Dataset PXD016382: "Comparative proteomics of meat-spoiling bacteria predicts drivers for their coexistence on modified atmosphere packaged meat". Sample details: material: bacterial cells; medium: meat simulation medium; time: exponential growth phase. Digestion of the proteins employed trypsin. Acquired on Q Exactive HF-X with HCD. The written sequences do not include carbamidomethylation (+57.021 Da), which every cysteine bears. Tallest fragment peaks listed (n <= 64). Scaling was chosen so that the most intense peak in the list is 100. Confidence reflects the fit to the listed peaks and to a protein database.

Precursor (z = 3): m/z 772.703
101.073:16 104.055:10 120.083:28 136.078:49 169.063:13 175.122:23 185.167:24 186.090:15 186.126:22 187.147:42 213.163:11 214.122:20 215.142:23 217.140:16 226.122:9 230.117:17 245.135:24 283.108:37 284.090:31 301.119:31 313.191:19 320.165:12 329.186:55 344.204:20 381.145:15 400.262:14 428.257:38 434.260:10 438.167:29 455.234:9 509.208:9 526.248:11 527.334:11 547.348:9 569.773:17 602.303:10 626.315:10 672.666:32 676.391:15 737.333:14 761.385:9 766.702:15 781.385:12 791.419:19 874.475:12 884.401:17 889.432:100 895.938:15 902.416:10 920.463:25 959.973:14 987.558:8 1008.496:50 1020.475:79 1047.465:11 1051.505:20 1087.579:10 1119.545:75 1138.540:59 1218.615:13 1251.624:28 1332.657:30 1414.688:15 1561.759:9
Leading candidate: QGDPGATQFYLSMEDELMKR - 0.99
Molecular formula: C99H154N26O34S2; Monoisotopic mass: 2315.0562 Da; Matched intensity: 55%; Backbone bonds with an ion: 15 of 19; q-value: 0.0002; Source protein: Protein translocase subunit SecA (secA, A0A2X0R1Y7); Organism: Brochothrix thermosphacta; Neutral mass: 2315.087 Da; Residues the ladder does not order: Q1-G2, G5-A6, T7-Q8, M18-K19
Identified fragments:
175.122 y(1)
434.260 y(3)
547.348 y(4)
676.391 y(5)
791.419 y(6)
920.463 y(7)
1051.505 y(8)
1138.540 y(9)
569.773 y(9)++
1251.624 y(10)
626.315 y(10)++
1414.688 y(11)
1561.759 y(12)
781.385 y(12)++
895.938 y(14)++
959.973 y(16)++
1008.496 y(17)++
672.666 y(17)+++
186.090 b(2)
301.119 b(3)
902.416 b(9)
169.063 b(2)-NH3
283.108 b(3)-H2O
284.090 b(3)-NH3
381.145 b(4)-NH3
438.167 b(5)-NH3
509.208 b(6)-NH3
737.333 b(8)-H2O
884.401 b(9)-H2O
1047.465 b(10)-H2O
101.073 a(1)
766.702 precursor-H2O+++
217.140 internal-LM-CO
226.122 internal-PGA
230.117 internal-TQ
245.135 internal-LM
455.234 internal-PGATQ
602.303 internal-PGATQF
104.055 imm(M)
120.083 imm(F)
136.078 imm(Y)